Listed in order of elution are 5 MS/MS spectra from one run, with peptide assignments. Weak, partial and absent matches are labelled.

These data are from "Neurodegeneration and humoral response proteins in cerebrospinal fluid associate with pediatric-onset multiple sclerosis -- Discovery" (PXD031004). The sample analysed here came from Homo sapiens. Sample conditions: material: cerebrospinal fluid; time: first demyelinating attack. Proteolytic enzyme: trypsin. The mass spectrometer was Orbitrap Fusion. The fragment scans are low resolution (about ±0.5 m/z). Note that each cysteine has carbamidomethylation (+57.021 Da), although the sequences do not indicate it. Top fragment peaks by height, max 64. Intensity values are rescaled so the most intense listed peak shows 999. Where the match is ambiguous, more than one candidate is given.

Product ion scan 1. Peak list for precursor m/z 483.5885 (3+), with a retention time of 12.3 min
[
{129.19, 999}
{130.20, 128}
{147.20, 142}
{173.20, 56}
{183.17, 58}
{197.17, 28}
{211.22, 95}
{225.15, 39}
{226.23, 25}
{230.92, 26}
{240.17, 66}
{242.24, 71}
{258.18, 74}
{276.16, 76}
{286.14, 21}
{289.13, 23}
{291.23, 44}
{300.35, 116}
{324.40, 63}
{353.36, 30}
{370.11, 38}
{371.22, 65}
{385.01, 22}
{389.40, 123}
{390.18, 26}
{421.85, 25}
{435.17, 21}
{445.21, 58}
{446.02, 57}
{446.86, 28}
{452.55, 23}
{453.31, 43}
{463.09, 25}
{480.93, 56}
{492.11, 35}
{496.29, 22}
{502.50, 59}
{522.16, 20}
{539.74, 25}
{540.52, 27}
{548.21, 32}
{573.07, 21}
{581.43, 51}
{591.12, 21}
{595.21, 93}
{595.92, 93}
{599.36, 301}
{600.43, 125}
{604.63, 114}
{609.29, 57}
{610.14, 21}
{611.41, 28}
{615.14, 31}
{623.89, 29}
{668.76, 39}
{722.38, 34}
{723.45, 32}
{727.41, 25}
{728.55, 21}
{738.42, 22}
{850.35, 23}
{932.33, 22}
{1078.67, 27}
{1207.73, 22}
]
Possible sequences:
* KEIIDENFAELK (0.90)
Modifications: none; Bond coverage: 7 of 11; Organism: Homo sapiens; Residues whose order the peaks leave open: K1-E2, I4-D5, E6-N7, F8-A9
Interpreted peaks:
147.20  y1 +K
389.40  y3 +EL
1078.67  y9
539.74  y9 2+
258.18  b2 +KE
599.36  b5 +IID
300.35  b5 2+
421.85  b7 2+ +EN
595.21  b10 2+ +FAE
129.19  y1-H2O
242.24  y2-H2O
240.17  b2-H2O
581.43  b5-H2O
600.43  b5 M+1

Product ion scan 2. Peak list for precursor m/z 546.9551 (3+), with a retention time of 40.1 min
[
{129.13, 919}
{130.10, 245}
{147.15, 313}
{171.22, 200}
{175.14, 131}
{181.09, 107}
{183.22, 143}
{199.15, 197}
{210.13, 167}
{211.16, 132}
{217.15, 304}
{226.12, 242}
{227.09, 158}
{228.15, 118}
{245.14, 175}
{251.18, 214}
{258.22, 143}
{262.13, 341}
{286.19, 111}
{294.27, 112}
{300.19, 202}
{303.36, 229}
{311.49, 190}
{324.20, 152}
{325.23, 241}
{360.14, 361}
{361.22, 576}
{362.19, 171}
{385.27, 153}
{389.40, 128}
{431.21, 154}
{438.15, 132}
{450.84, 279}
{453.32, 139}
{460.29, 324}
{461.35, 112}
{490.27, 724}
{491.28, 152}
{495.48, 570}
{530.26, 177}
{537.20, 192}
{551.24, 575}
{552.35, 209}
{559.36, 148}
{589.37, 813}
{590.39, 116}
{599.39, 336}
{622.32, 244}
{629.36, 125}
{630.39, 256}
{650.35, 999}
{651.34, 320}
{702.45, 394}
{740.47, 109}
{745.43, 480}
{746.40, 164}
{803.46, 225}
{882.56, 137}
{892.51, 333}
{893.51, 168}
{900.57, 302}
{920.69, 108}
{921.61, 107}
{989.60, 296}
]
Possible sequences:
* IHGQ(deam)NVPFDAVVVDK (0.50)
* IHGQN(deam)VPFDAVVVDK (0.50)
Organism: Homo sapiens
Interpreted peaks (top candidate):
147.15  y1 +K
262.13  y2 +D
361.22  y3 +V
181.09  y3 2+
460.29  y4 +V
559.36  y5 +V
630.39  y6 +A
745.43  y7 +D
892.51  y8 +F
989.60  y9 +P
495.48  y9 2+
251.18  b2 +IH
551.24  b5 +GQ(deam)N
650.35  b6 +V
129.13  y1-H2O
245.14  y2-NH3
622.32  a6
362.19  y3 M+1
461.35  y4 M+1
552.35  b5 M+1
651.34  b6 M+1
746.40  y7 M+1
893.51  y8 M+1

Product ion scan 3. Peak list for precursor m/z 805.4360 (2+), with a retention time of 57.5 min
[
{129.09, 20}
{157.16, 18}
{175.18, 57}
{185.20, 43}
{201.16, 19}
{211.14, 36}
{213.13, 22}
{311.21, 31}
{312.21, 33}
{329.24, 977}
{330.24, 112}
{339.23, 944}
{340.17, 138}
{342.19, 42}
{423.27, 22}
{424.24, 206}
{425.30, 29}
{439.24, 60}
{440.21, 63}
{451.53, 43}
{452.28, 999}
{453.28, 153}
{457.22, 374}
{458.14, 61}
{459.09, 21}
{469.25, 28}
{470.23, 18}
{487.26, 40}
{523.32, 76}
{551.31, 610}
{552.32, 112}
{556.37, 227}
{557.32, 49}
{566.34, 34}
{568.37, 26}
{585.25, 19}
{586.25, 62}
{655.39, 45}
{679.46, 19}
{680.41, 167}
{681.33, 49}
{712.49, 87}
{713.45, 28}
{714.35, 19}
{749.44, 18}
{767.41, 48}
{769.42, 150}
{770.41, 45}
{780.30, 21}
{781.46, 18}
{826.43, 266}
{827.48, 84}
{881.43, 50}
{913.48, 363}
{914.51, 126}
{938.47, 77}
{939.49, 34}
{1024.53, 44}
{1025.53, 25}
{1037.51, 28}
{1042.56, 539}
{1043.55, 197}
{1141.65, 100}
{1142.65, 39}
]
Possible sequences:
* QVQLVQ(deam)SGGGVVQPGR (0.99)
Modifications: deamidation on Q6; Bond coverage: 11 of 15; Organism: Homo sapiens; Residues whose order the peaks leave open: Q1-L4, P14-G15
Interpreted peaks:
175.18  y1 +R
329.24  y3 +PG
457.22  y4 +Q
556.37  y5 +V
655.39  y6 +V
712.49  y7 +G
769.42  y8 +G
826.43  y9 +G
913.48  y10 +S
1042.56  y11 +Q(deam)
1141.65  y12 +V
469.25  b4
568.37  b5 +V
157.16  y1-H2O
311.21  y3-H2O
312.21  y3-NH3
439.24  y4-H2O
440.21  y4-NH3
1024.53  y11-H2O
211.14  b2-NH3
339.23  b3-NH3
452.28  b4-NH3
551.31  b5-NH3
679.46  b6-H2O
680.41  b6-NH3
767.41  b7-NH3
881.43  b9-NH3
938.47  b10-NH3
1037.51  b11-NH3
453.28  b4-NH3 M+1
458.14  y4 M+1
552.32  b5-NH3 M+1
557.32  y5 M+1
681.33  b6-NH3 M+1
713.45  y7 M+1
770.41  y8 M+1
827.48  y9 M+1
914.51  y10 M+1
939.49  b10-NH3 M+1
1043.55  y11 M+1
1142.65  y12 M+1

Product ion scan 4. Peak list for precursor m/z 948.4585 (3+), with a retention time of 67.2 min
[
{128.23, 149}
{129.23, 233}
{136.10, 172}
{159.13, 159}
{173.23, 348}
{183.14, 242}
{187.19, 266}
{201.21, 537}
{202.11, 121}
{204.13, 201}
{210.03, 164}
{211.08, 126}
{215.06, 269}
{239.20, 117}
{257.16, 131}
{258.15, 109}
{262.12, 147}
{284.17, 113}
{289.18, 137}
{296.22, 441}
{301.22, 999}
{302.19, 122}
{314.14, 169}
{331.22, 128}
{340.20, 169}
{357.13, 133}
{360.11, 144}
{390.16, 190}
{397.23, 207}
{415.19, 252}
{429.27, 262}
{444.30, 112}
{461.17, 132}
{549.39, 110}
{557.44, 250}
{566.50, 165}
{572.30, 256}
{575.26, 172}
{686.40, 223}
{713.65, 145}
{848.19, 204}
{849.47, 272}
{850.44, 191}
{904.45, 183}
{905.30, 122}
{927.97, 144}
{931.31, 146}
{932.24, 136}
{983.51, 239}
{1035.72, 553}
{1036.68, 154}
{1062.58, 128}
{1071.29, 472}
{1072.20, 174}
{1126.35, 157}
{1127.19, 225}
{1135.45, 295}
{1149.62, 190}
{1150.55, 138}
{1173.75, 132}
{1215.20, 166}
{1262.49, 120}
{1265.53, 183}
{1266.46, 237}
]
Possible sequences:
* VTITCQASQDISNYLNWYQ(deam)QKPGK (0.65)
* VTITCQASQDISNYLNWYQQ(deam)KPGK (0.30)
Organism: Homo sapiens
Interpreted peaks (top candidate):
204.13  y2 +GK
301.22  y3 +P
429.27  y4 +K
557.44  y5 +Q
686.40  y6 +Q(deam)
849.47  y7 +Y
1149.62  y9 +NW
927.97  y15 2+
1035.72  y17 2+ +SQ
1071.29  y18 2+ +A
1215.20  y20 2+ +CQ
1265.53  y21 2+ +T
201.21  b2 +VT
314.14  b3 +I
415.19  b4 +T
848.19  b15 2+
284.17  y3-NH3
183.14  b2-H2O
296.22  b3-H2O
397.23  b4-H2O
173.23  a2
136.10  imm Y
159.13  imm W
850.44  y7 M+1
1150.55  y9 M+1

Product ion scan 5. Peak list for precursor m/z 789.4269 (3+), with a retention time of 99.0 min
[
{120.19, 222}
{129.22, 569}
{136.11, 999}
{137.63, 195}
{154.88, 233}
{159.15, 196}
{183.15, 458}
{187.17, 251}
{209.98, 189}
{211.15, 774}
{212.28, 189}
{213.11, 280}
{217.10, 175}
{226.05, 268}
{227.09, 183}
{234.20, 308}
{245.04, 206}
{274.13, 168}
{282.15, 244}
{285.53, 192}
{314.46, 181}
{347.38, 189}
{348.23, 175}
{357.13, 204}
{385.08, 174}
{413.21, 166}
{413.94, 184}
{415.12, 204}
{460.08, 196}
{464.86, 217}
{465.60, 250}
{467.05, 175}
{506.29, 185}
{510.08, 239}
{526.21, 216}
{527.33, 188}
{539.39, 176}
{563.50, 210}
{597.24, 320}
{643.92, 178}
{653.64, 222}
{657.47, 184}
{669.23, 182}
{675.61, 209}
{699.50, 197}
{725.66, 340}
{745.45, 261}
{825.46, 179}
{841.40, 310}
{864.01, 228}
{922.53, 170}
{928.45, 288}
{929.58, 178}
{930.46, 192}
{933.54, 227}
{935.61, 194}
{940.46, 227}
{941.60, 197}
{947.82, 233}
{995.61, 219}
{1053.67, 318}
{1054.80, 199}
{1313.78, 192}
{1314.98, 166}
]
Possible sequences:
* VPTADLEDVLPLAEDITNILSK (0.85)
Modifications: none; Bond coverage: 6 of 21; Residues whose order the peaks leave open: V1-L6, E7-D8, P11-I19, S21-K22
Interpreted peaks:
234.20  y2 +SK
347.38  y3 +L
1313.78  y12
597.24  b6
841.40  b8 +ED
940.46  b9 +V
1053.67  b10 +L
129.22  y1-H2O
217.10  y2-NH3
922.53  b9-H2O
657.47  y12 2+ or y6-H2O
1054.80  b10 M+1